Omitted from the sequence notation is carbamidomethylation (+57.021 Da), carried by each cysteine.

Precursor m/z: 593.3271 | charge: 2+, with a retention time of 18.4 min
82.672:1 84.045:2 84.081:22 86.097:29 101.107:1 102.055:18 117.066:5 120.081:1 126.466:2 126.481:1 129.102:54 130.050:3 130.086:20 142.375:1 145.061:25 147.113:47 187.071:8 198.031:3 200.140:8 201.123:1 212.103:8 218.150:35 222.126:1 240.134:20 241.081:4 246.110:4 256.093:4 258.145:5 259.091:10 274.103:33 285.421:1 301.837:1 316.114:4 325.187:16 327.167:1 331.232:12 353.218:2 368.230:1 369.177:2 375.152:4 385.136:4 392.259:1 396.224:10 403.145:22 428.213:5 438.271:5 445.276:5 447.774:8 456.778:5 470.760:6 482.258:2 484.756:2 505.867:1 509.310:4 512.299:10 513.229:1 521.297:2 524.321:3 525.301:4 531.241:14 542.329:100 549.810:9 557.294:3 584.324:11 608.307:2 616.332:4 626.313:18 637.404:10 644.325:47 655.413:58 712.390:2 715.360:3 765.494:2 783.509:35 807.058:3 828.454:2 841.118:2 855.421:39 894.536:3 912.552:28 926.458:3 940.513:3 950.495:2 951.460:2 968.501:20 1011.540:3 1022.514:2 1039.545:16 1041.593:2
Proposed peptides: {"SGEEKLPNLAK": 0.99}
Cleavages seen: 10 of 10 | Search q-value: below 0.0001 | Protein match: NmrA-like domain-containing protein (SMACR_07474, A0A8S8ZJ84) | Position in protein: 246-256 | Observed mass: 1184.640 Da | Stretches of unproven order: none
Annotated peaks: y5 542.329 | y6 655.413 | y1-H2O 129.102 | y1 147.113 | b6 644.325 | b8 855.421 | y2 218.150 | y7 783.509 | b3 274.103 | imm L/I 86.097 | y8 912.552 | b2 145.061 | imm K-NH3 84.081 | b4 403.145 | b9 968.501 | y1-NH3 130.086 | int(EK-H2O) 240.134 | imm E 102.055 | b6-H2O 626.313 | int(LPN) 325.187 | b10 1039.545 | b5 531.241 | y3 331.232 | precursor-H2O²⁺ 584.324 | int(PNLA) 396.224 | y9-H2O²⁺ 512.299 | int(EE) 259.091 | y10²⁺ 549.810 | int(PN) 212.103 | int(GE) 187.071 | y8-H2O²⁺ 447.774 | y2-H2O 200.140 | y8²⁺ 456.778 | y4 445.276 | a2 117.066 | b8²⁺ 428.213 | int(EK) 258.145 | int(LPNL) 438.271 | int(GEE) 316.114 | a4 375.152 | y5-NH3 525.301 | a3 246.110 | b4-H2O 385.136 | int(EE-H2O) 241.081 | b3-H2O 256.093 | a6 616.332 | y8-H2O 894.536 | a10 1011.540 | a9 940.513 | y9²⁺ 521.297 | b10-NH3 1022.514 | b9²⁺ 484.756 | b9-H2O 950.495 | y9 1041.593 | imm E-H2O 84.045 | b5-H2O 513.229 | y7²⁺ 392.259 | imm K 101.107 | y2-NH3 201.123

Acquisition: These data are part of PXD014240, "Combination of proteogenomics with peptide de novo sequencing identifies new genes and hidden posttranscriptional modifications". organism=Sordaria macrospora. Proteins were subjected to digestion with trypsin.